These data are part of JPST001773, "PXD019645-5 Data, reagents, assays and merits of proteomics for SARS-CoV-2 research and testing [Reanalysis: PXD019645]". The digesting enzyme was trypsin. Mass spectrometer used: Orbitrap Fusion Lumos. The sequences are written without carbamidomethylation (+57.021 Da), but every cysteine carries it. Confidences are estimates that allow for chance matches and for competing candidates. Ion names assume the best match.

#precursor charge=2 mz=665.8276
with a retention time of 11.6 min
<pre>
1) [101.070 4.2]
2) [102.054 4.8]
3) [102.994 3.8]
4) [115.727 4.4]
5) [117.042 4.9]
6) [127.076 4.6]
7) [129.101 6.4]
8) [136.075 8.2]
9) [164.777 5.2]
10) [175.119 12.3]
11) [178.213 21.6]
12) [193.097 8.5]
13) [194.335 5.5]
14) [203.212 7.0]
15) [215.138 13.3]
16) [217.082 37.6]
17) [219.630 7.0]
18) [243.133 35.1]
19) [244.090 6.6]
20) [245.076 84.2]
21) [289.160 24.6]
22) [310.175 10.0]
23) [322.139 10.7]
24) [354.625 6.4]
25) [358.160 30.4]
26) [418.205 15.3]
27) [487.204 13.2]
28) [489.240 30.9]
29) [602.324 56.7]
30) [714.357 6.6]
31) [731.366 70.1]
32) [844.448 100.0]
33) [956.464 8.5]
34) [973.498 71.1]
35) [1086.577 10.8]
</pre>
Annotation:
175.119,y(1)+ +R
289.160,y(2)+ +N
418.205,y(3)+ +E
489.240,y(4)+ +A
602.324,y(5)+ +L
731.366,y(6)+ +E
844.448,y(7)+ +L
973.498,y(8)+ +E
1086.577,y(9)+ +L
245.076,b(2)+ +DE
358.160,b(3)+ +L
487.204,b(4)+ +E
956.464,y(8)-NH3+
217.082,a(2)+
215.138,int. EL-CO
243.133,int. EL
244.090,int. EN
102.054,E immonium
Top hit: DELELELAENR
Estimated confidence: very high, 99%
PTMs: none
Elemental formula: C55H91N15O23
Calculated monoisotopic mass: 1329.6412 Da
Error: -0.4 ppm
Explained intensity: 83%
Bonds covered: 9 of 10